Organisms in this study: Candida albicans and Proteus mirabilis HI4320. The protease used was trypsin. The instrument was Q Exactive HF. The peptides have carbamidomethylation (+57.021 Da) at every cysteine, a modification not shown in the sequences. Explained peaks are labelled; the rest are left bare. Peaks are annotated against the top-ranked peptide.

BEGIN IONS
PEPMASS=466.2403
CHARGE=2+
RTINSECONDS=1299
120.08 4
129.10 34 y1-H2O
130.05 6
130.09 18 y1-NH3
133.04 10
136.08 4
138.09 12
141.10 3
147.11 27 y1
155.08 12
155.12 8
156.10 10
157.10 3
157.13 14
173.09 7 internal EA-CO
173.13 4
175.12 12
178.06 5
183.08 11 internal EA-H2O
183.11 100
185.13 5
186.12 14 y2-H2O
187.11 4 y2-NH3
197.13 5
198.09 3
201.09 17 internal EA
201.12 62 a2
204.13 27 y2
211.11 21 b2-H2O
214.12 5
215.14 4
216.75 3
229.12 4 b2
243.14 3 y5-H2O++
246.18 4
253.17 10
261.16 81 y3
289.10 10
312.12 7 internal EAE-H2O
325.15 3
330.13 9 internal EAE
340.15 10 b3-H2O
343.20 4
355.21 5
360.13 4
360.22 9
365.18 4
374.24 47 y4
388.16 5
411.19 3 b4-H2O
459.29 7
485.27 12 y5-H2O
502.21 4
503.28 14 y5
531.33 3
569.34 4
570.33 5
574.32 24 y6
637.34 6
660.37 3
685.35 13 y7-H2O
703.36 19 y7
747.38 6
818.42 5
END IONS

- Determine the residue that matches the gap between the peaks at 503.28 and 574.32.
  The difference is 71.04, which corresponds to alanine (A), residue mass 71.04.

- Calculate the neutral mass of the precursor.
  930.466 Da; that is (m/z − 1.00728) times 2.

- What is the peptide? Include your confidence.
  EVEAELGGK 99%
Likely also present: LACQVNVK/2 at m/z 466.26, with 185.13 b2; 246.18 y2; 360.22 y3; 459.29 y4; 747.38 y6; 818.42 y7